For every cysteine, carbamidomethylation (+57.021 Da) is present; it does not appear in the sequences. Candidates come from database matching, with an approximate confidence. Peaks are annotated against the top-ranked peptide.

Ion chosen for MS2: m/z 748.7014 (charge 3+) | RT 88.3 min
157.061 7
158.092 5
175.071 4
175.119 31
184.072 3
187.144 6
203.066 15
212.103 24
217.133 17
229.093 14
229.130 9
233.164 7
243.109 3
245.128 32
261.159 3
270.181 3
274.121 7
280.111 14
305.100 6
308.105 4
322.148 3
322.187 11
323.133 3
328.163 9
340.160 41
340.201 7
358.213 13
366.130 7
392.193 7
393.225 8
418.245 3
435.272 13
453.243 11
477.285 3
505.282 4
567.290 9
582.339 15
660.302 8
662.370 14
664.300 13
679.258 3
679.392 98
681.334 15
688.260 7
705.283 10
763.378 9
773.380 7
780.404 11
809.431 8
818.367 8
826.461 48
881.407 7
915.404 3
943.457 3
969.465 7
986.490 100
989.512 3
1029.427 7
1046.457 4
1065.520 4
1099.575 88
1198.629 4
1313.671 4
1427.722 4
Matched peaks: none made
Interpretation: no reliable match
Observed mass: 2243.082 Da

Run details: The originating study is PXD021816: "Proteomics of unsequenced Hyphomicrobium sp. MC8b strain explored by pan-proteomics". This one is from Hyphomicrobium sp. MC8b. Enzymatic digestion was performed using trypsin. Spectra were acquired on Q Exactive HF.